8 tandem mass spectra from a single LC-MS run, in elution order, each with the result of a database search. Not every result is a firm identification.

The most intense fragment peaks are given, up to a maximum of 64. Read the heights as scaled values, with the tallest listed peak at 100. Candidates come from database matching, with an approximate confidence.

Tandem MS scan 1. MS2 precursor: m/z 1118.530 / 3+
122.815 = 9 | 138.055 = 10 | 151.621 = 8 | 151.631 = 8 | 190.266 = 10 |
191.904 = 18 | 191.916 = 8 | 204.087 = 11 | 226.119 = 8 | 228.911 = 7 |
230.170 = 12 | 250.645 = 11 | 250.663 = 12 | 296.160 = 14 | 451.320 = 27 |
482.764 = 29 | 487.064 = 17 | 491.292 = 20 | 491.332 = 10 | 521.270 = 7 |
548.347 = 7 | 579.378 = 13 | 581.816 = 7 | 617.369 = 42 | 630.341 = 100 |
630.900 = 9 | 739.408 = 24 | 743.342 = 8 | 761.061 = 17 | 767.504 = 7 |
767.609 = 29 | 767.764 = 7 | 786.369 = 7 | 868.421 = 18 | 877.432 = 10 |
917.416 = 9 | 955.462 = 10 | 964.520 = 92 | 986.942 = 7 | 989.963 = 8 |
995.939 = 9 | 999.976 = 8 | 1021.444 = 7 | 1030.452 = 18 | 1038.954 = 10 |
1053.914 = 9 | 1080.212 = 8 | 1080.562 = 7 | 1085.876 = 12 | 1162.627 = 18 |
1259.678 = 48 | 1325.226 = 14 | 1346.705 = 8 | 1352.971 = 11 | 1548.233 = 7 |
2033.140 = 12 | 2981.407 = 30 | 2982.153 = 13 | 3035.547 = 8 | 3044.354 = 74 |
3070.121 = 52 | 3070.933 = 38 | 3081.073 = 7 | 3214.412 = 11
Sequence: (+304.21)-SRS(+79.97)PSQNSQQSFDSSSPPTPQC(+57.02)QK(+304.21), 45% / (+304.21)-SRSPSQNSQQS(+79.97)FDSSSPPTPQC(+57.02)QK(+304.21), 20% / (+304.21)-SRSPSQNS(+79.97)QQSFDSSSPPTPQC(+57.02)QK(+304.21), 15%
The peaks do not settle the modification site.
Peak assignments (best match): [(630.341, "y8(2+)"), (964.520, "y5"), (1259.678, "y8"), (617.369, "b3-98"), (482.764, "y5(2+)"), (451.320, "y1"), (739.408, "y3"), (868.421, "b13-98(2+)"), (1162.627, "y7"), (296.160, "internal PPT"), (579.378, "y2"), (1085.876, "parent-98(3+)"), (955.462, "b15-98(2+)"), (1038.954, "b16-18(2+)"), (995.939, "b15-17(2+)"), (917.416, "b13(2+)"), (226.119, "internal PQ"), (1346.705, "y9"), (581.816, "y7(2+)"), (548.347, "b2"), (786.369, "b11(2+)"), (521.270, "internal PPTPQ")]

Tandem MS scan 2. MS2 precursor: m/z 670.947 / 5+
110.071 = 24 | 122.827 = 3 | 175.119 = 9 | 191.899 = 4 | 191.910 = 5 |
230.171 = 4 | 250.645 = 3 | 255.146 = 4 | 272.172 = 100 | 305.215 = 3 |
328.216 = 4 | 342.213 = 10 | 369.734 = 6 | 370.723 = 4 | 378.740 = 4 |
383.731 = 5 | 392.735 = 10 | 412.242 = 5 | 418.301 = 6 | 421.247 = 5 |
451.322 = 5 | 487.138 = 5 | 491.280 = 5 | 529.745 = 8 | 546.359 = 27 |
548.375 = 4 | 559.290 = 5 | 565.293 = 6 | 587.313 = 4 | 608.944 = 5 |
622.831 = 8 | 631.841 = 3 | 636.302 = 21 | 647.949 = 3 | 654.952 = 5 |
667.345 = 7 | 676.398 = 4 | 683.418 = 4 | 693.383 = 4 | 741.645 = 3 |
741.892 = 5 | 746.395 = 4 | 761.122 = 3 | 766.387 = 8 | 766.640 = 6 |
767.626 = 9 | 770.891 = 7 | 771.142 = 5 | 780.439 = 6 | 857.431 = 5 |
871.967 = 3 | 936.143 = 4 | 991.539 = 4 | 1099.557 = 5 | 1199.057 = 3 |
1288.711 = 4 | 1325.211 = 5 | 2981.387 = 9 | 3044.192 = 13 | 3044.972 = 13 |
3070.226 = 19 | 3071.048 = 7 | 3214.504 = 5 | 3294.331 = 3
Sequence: (+304.21)-LQHTGPADDGATRS(+79.97)PSIDSIQK(+304.21)DPR, 60% / (+304.21)-LQHT(+79.97)GPADDGATRSPSIDSIQK(+304.21)DPR, 20% / (+304.21)-LQHTGPADDGAT(+79.97)RSPSIDSIQK(+304.21)DPR, 5%
The peaks do not settle the modification site.
Peak assignments (best match): [(272.172, "y2"), (546.359, "b2"), (110.071, "imm. H"), (342.213, "b3(2+)"), (392.735, "b4(2+)"), (175.119, "y1"), (667.345, "parent-18(5+)"), (418.301, "b1"), (780.439, "y11(2+)"), (412.242, "b5-18(2+)"), (383.731, "b4-18(2+)"), (421.247, "b5(2+)"), (255.146, "y2-17"), (683.418, "b3"), (676.398, "internal QK(+304.21)D"), (305.215, "tag ion")]

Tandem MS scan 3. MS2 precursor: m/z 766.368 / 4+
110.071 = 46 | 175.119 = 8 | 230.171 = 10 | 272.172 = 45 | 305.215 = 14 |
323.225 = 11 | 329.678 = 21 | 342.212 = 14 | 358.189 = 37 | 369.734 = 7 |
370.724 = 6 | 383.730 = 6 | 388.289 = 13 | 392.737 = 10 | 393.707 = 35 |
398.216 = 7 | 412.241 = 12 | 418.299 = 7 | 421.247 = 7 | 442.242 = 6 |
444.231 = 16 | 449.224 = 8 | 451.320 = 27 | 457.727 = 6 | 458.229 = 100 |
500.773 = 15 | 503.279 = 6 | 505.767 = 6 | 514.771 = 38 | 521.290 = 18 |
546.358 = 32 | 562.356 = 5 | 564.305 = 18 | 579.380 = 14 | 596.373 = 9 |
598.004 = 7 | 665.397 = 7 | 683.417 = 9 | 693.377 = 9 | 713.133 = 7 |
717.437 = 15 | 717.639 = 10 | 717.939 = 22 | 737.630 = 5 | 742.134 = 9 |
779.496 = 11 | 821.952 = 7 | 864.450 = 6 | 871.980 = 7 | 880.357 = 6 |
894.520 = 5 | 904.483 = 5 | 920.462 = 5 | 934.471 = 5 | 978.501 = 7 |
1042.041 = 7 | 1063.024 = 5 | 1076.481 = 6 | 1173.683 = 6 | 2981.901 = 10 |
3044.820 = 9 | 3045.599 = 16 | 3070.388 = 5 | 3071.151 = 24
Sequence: (+304.21)-LQHTGPADDGATRS(+79.97)PS(+79.97)IDSIQK(+304.21), 35% / (+304.21)-LQHT(+79.97)GPADDGATRS(+79.97)PSIDSIQK(+304.21), 30% / (+304.21)-LQHTGPADDGAT(+79.97)RS(+79.97)PSIDSIQK(+304.21), 10% / (+304.21)-LQHT(+79.97)GPADDGATRSPS(+79.97)IDSIQK(+304.21), 10%
The peaks do not settle the modification site.
Peak assignments (best match): [(110.071, "imm. H"), (546.358, "b2"), (451.320, "y1"), (342.212, "b3(2+)"), (305.215, "tag ion"), (579.380, "y2"), (412.241, "b5-18(2+)"), (779.496, "y4"), (392.737, "b4(2+)"), (683.417, "b3"), (421.247, "b5(2+)"), (418.299, "b1"), (1076.481, "b17-17(2+)"), (1173.683, "y8-98"), (383.730, "b4-18(2+)"), (894.520, "y5"), (562.356, "y2-17")]

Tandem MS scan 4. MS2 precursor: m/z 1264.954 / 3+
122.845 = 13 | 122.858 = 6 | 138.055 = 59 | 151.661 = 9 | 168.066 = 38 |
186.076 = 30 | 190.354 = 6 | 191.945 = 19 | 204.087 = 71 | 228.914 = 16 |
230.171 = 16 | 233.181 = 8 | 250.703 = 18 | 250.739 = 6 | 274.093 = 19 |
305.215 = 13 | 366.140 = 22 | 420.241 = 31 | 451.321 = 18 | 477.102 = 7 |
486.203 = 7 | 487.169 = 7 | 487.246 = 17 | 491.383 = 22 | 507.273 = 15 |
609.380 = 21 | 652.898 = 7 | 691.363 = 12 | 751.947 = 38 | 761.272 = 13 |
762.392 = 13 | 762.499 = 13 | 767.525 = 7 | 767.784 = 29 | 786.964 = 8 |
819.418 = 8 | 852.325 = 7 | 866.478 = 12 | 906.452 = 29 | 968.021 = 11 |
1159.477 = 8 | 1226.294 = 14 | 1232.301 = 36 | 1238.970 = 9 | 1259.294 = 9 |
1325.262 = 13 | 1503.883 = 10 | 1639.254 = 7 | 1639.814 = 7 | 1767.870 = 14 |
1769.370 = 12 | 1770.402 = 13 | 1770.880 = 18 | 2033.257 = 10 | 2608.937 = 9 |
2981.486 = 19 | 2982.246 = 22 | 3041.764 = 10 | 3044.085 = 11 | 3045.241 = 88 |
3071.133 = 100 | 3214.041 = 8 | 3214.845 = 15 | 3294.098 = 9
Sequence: (+304.21)-DSPSAGSPMEQSESTLSQS(+79.97)PTSPTTRPTLK(+304.21), 35% / (+304.21)-DSPSAGSPMEQS(+79.97)ESTLSQSPTSPTTRPTLK(+304.21), 15% / (+304.21)-DSPSAGSPMEQSES(+79.97)TLSQSPTSPTTRPTLK(+304.21), 15% / (+304.21)-DSPSAGSPMEQSESTLS(+79.97)QSPTSPTTRPTLK(+304.21), 10%
The peaks do not settle the modification site.
Peak assignments (best match): [(751.947, "y11(2+)"), (1232.301, "parent-98(3+)"), (420.241, "b1"), (906.452, "b7"), (609.380, "y8(2+)"), (451.321, "y1"), (507.273, "b2"), (305.215, "tag ion"), (762.392, "b5"), (762.499, "y4"), (691.363, "b4"), (819.418, "b6"), (652.898, "y9(2+)"), (486.203, "internal PMEQ")]

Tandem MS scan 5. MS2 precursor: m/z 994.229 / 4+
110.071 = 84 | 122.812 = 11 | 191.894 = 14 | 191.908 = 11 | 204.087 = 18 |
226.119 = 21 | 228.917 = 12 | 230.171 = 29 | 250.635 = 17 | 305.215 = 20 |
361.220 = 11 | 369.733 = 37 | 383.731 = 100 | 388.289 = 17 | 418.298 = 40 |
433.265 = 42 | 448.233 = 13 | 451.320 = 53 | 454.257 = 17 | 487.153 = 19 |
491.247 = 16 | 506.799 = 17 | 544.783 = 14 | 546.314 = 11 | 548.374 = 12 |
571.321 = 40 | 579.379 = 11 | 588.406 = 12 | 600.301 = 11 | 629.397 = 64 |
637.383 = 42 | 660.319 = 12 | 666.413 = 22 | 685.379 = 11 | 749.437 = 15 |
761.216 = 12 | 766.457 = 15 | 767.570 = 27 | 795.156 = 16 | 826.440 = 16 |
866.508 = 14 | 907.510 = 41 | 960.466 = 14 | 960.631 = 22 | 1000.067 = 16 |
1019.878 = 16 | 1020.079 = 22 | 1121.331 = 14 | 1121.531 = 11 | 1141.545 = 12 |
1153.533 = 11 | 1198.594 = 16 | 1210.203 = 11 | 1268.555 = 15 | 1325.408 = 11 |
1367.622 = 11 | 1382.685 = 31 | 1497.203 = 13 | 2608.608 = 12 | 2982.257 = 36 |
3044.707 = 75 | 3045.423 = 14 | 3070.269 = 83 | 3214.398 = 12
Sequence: (+304.21)-IPNHVFEIDEDC(+57.02)EK(+304.21)DEDSSS(+79.97)LC(+57.02)SQK(+304.21), 35% / (+304.21)-IPNHVFEIDEDC(+57.02)EK(+304.21)DEDS(+79.97)SSLC(+57.02)SQK(+304.21), 30% / (+304.21)-IPNHVFEIDEDC(+57.02)EK(+304.21)DEDSS(+79.97)SLC(+57.02)SQK(+304.21), 25%
The peaks do not settle the modification site.
Peak assignments (best match): [(383.731, "b4(2+)"), (110.071, "imm. H"), (629.397, "b3"), (451.320, "y1"), (433.265, "b5(2+)"), (571.321, "b7(2+)"), (418.298, "b1"), (666.413, "y3"), (305.215, "tag ion"), (506.799, "b6(2+)"), (826.440, "y4"), (766.457, "b4"), (448.233, "internal PNHV"), (579.379, "y2"), (685.379, "b9(2+)")]

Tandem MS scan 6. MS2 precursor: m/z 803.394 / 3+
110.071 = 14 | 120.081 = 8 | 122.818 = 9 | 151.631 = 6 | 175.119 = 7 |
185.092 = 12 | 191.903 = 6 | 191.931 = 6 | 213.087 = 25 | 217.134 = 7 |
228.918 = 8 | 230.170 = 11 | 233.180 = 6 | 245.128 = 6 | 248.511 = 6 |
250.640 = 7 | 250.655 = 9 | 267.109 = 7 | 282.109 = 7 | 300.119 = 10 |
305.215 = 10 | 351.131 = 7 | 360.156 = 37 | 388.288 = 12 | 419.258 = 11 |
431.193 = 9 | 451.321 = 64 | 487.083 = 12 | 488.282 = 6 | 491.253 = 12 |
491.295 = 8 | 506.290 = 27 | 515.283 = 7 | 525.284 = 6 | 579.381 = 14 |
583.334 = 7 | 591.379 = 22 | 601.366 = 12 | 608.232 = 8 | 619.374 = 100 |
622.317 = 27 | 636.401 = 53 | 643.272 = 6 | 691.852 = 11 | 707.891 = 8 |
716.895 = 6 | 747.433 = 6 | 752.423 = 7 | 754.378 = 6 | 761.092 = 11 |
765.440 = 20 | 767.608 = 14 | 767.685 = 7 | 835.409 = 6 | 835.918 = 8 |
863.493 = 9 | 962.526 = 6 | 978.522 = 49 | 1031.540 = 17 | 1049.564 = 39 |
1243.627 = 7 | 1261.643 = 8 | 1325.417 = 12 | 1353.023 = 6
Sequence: (+304.21)-NSLPFDAPDSS(+79.97)QEGQK(+304.21), 80% / (+304.21)-NSLPFDAPDS(+79.97)SQEGQK(+304.21), 20%
The peaks do not settle the modification site.
Peak assignments (best match): [(619.374, "b3"), (451.321, "y1"), (636.401, "y3"), (978.522, "b6"), (1049.564, "b7"), (360.156, "internal PFD"), (506.290, "b2"), (213.087, "internal PD"), (591.379, "a3"), (765.440, "y4"), (1031.540, "b7-18"), (579.381, "y2"), (185.092, "internal PD-28"), (601.366, "b3-18"), (419.258, "b1"), (300.119, "internal PDS"), (305.215, "tag ion"), (431.193, "internal PFDA"), (863.493, "b5"), (120.081, "imm. F"), (1261.643, "b9"), (1243.627, "b9-18"), (282.109, "internal PDS-18"), (217.134, "internal PF-28"), (747.433, "y4-18"), (525.284, "y7-98(2+)"), (245.128, "internal PF"), (962.526, "y6-98"), (643.272, "internal PFDAPD"), (488.282, "b2-18")]

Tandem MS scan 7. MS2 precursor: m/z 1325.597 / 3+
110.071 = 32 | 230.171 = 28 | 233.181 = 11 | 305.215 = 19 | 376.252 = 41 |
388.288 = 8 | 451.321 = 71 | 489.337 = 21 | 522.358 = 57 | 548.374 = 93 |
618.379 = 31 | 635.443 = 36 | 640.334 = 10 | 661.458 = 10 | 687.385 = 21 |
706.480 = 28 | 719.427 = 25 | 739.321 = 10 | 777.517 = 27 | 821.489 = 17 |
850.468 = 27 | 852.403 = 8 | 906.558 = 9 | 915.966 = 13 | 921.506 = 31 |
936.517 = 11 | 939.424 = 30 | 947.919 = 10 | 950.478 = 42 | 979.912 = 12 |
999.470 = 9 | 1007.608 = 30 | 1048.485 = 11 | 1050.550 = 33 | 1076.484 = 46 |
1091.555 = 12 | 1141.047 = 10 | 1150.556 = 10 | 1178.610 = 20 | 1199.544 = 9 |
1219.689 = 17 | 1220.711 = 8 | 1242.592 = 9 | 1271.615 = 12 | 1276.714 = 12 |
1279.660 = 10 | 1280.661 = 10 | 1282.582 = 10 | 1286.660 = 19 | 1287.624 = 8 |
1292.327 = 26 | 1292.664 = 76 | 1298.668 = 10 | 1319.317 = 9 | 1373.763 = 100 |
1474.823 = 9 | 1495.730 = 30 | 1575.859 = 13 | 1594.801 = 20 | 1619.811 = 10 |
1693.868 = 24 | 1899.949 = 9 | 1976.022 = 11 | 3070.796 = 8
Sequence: (+304.21)-ESESSDHPPM(+15.99)VS(+79.97)EEDISVGYSTFQDC(+57.02)LPK(+304.21), 80%
Peak assignments: [(548.374, "y2"), (451.321, "y1"), (1076.484, "b7"), (110.071, "imm. H"), (939.424, "b6"), (305.215, "tag ion"), (821.489, "y4"), (979.912, "b15-98(2+)"), (1048.485, "a7"), (936.517, "y5"), (1619.811, "y11"), (661.458, "y3")]

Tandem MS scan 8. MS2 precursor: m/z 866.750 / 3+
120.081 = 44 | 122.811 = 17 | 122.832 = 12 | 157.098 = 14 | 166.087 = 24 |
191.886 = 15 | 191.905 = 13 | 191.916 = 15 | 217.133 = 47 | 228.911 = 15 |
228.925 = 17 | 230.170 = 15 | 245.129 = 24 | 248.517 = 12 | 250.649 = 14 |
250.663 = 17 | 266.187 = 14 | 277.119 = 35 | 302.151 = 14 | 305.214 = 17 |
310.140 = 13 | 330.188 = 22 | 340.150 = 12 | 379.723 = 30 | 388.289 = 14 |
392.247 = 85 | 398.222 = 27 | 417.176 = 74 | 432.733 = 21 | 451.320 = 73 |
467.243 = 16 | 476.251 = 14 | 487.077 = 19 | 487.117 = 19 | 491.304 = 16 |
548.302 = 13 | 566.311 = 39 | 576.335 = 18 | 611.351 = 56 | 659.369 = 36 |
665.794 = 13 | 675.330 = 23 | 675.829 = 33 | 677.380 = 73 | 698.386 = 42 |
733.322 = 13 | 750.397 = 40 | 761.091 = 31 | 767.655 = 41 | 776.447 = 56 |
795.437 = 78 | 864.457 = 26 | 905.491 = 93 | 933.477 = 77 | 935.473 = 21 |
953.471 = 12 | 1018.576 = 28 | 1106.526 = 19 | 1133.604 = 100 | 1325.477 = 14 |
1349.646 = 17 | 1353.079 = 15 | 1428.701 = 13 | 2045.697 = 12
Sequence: (+304.21)-SPSTVELDPFGDSS(+79.97)PSC(+57.02)K(+304.21), 98%
Peak assignments: [(1133.604, "b8"), (905.491, "b6"), (392.247, "b1"), (795.437, "y4"), (417.176, "internal DPFG"), (677.380, "b4"), (451.320, "y1"), (611.351, "y2"), (776.447, "b5"), (217.133, "internal PF-28"), (120.081, "imm. F"), (698.386, "y3"), (659.369, "b4-18"), (1018.576, "b7"), (398.222, "y4(2+)"), (864.457, "y5-98"), (245.129, "internal PF"), (432.733, "y5-98(2+)"), (576.335, "b3"), (305.214, "tag ion"), (302.151, "internal PFG"), (476.251, "y6-98(2+)"), (733.322, "y10(2+)")]

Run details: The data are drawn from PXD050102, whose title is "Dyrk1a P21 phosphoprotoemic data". The sample originates from Mus musculus. The study characterises knock-in mice carrying a human autism-linked Dyrk1a frameshift mutation (I48K) and tests whether early chronic lithium treatment rescues their phenotypes. Whole-brain phospho-proteomes were compared between wild-type and mutant mice, vehicle- or lithium-treated, at postnatal day 21. Only two fraction runs are deposited, so each run likely holds several conditions. Whole brains snap-frozen, trypsin-digested, fractionated by solid-phase extraction; phosphopeptides enriched by site-specific antibody immunoaffinity (protein A beads); LC-MS/MS on Orbitrap Fusion. Conditions of this sample: material: whole brain; time: postnatal day 21; extract: phosphopeptide immunoaffinity enrichment. Proteins were proteolysed with trypsin. Peptides were fragmented with HCD and the spectra were recorded on Orbitrap Fusion.